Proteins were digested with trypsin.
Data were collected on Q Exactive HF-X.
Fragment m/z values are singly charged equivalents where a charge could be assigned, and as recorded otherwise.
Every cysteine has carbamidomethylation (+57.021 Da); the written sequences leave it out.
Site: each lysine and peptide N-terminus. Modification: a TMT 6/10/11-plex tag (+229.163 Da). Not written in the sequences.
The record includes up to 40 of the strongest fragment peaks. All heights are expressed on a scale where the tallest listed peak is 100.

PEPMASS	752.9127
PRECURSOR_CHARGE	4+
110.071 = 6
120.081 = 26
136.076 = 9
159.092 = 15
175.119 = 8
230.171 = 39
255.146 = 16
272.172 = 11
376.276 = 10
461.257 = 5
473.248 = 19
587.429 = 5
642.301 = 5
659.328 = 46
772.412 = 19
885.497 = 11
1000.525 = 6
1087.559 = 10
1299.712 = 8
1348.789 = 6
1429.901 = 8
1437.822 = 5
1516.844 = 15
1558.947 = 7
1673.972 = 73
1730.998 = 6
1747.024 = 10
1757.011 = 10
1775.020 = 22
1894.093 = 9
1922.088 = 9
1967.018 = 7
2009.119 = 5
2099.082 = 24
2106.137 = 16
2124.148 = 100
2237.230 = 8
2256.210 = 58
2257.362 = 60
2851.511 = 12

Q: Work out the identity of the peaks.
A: y1 = 175.12; y2 = 272.17; y4 = 473.25; y5 = 659.33; y6 = 772.41; y7 = 885.50; y8 = 1000.53; y9 = 1087.56; b1 = 587.43; b7 = 1429.90; b8 = 1558.95; b9 = 1673.97; b10 = 1775.02; b11 = 1922.09; b12 = 2009.12; b13 = 2124.15; b14 = 2237.23; y2-NH3 = 255.15; y5-NH3 = 642.30; b10-H2O = 1757.01; b13-H2O = 2106.14; a10 = 1747.02; a11 = 1894.09; imm(F) = 120.08; imm(W) = 159.09; intact tag = 230.17

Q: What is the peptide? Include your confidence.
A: KAVEKGEEDTFSDLIWSNPR
Posterior probability: 0.99